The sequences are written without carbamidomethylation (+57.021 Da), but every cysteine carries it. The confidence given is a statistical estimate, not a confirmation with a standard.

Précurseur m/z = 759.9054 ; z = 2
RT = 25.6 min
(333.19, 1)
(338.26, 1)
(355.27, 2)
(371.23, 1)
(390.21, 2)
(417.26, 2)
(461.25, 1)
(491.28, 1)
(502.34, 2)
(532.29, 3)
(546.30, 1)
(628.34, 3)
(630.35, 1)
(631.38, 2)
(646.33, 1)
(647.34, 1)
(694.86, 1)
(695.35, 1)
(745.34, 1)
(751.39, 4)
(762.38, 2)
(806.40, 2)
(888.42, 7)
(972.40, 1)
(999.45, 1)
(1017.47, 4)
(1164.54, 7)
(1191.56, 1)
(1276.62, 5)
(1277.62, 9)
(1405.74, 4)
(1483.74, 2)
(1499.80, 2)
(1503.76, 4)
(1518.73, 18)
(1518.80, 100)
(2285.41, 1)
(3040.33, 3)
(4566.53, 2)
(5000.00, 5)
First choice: LKLFEQNNAQASR
ID confidence: very strong
Theoretical neutral mass: 1517.7950 Da; Precursor mass error: +0.8 ppm; Intensity explained: 69%; Bond coverage: 9 of 12; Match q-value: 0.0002; Neutral mass: 1517.796 Da
Marked peaks: 333.19 = y3; 355.27 = b3; 461.25 = y4; 502.34 = b4; 532.29 = y5; 631.38 = b5; 646.33 = y6; 694.86 = y12-NH3^2+; 751.39 = parent-NH3^2+; 888.42 = y8; 999.45 = y9-H2O; 1017.47 = y9; 1164.54 = y10; 1277.62 = y11; 1405.74 = y12; 1518.80 = parent

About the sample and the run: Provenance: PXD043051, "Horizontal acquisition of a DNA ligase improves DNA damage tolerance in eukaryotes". Organism(s): Adineta vaga. Sample details: material: whole animal soluble protein extract. The protein sample was treated with trypsin for digestion. Instrument of acquisition: timsTOF Pro.